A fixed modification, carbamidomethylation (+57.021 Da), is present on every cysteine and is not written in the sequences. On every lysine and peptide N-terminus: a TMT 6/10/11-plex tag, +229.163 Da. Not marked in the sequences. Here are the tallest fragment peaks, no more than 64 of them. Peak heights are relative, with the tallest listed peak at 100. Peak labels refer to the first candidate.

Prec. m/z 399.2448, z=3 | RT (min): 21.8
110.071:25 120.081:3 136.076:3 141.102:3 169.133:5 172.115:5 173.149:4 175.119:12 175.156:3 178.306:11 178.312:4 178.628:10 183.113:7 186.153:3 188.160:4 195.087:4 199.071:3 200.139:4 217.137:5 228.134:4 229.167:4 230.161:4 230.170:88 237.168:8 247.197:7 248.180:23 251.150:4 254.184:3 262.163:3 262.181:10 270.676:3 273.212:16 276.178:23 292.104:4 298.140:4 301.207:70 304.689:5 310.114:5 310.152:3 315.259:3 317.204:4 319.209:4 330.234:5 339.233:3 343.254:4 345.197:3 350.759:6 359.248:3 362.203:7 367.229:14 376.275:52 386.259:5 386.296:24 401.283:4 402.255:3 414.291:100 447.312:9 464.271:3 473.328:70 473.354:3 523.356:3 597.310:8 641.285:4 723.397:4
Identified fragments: {"y1 +K": 376.275, "y2 +P": 473.328, "y2++": 237.168, "b1 +A": 301.207, "b2 +I": 414.291, "b3++ +H": 276.178, "b4++ +G": 304.689, "b5 +D": 723.397, "b5++": 362.203, "y1-NH3": 359.248, "a1": 273.212, "a2": 386.296, "a3": 523.356, "internal HG": 195.087, "internal IH": 251.150, "internal HGD": 310.114, "immonium H": 110.071, "intact tag": 230.170}
Top hit: AIHGDPK
Conf.: 50%
Could also be: ALHGDPK 50%
The I/L forms fit the peaks equally well.

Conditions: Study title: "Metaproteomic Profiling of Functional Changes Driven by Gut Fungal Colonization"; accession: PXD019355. The biological material was derived from Mus musculus. The sample: material: jejunal tissue. The enzyme used for digestion was trypsin. MS instrument: Orbitrap Fusion Lumos | fragmentation: HCD.